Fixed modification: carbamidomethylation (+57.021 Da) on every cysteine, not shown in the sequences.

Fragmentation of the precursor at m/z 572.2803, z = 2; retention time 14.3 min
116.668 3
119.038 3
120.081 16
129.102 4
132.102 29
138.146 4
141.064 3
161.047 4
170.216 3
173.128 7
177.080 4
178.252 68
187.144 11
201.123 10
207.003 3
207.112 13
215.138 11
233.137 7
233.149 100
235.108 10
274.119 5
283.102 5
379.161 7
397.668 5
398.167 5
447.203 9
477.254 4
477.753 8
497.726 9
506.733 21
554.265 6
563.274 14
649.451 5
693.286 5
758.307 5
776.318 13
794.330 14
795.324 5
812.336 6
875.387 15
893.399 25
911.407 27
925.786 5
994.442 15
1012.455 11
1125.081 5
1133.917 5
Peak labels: immonium F = 120.081, y1 = 132.102, TV-CO internal = 173.128, TV internal = 201.123, a2 = 207.112, y2-H2O = 215.138, y2 = 233.149, b2 = 235.108, b3-H2O = 274.119, b4 = 379.161, precursor-H2O^2+ = 563.274, b8-H2O = 693.286, b9-H2O = 794.330, b9 = 812.336, b10-H2O = 893.399, b10 = 911.407, b11-H2O = 994.442, b11 = 1012.455
Peptide: FSGSSSGTTVTL (prob. 90%)
Modifications: none | Calculated monoisotopic mass: 1142.5455 Da | Mass error: +0.4 ppm | Bonds covered: 5 of 11 | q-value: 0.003

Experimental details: The sample was prepared from Homo sapiens. The digest was prepared with trypsin. Mass spectrometer Orbitrap Fusion Lumos, fragmentation HCD.